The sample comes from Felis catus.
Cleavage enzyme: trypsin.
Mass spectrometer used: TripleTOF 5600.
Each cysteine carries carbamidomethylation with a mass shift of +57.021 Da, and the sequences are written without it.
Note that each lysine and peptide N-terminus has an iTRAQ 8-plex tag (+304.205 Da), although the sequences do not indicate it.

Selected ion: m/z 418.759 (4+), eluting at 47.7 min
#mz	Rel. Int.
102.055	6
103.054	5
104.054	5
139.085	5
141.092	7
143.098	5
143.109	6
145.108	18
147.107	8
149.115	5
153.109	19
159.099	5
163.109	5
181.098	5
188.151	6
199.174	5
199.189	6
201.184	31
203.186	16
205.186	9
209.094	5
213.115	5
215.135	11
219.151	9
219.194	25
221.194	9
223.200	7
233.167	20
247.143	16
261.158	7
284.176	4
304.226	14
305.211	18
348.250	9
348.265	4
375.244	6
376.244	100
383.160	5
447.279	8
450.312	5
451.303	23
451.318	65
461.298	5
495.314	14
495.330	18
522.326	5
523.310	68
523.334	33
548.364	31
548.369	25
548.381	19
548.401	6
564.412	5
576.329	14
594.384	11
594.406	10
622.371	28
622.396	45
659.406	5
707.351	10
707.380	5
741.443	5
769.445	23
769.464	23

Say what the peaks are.
b1 at 376.244, b2 at 523.310, y1 at 451.318, b3 at 622.396, y2 at 548.369, b4 at 769.464, a2 at 495.330, whole tag at 305.211, a3 at 594.384, a1 at 348.250, imm E at 102.055, y3-H2O at 659.406

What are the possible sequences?
AFVFILEPK (secure)

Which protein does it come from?
Phosphoinositide phospholipase C (PLCG2, A0ABI7WHM1), residues 948 to 956.

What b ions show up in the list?
b1, b2, b3 and b4.

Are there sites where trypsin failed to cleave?
No missed sites.